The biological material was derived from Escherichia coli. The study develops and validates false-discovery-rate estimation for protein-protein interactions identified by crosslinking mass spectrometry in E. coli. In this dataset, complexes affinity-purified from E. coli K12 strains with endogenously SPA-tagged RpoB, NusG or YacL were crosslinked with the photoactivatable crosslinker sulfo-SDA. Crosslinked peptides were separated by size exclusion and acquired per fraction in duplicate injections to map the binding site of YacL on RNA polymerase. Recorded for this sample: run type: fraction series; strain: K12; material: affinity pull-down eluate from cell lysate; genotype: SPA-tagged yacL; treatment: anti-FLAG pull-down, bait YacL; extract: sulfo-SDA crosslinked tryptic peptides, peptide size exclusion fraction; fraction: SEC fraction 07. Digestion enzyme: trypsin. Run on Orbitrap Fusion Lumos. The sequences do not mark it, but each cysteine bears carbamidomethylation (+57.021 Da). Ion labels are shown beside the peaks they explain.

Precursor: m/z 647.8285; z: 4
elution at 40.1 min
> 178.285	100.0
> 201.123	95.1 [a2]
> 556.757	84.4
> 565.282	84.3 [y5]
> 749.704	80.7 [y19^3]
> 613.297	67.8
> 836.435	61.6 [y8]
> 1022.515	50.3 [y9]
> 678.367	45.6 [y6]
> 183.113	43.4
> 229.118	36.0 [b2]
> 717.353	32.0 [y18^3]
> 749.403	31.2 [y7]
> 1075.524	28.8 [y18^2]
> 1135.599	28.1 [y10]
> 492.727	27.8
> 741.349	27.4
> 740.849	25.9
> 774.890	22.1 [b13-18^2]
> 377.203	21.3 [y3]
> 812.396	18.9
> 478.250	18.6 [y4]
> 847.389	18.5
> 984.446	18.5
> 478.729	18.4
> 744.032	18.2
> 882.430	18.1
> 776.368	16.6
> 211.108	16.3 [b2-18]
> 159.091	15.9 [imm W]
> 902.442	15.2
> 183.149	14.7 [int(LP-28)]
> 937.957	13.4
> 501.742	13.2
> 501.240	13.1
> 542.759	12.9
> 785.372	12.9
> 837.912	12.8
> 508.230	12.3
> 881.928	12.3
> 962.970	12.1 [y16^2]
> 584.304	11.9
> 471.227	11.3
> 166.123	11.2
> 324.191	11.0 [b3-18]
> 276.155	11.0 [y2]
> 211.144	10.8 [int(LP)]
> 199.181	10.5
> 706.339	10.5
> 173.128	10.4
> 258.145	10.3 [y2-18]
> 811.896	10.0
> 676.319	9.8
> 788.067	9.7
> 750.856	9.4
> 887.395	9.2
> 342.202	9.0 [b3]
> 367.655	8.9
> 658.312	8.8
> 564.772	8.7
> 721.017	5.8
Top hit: EVLPPQHNCLHQLWSALSTTEK
ID confidence: 99%
Other contenders: nothing close
Modifications: only the fixed ones; Elemental formula: C114H178N32O35S; Mass error: -0.2 ppm; Matched intensity: 49%; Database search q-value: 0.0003; Species: Escherichia coli; Observed mass: 2587.285 Da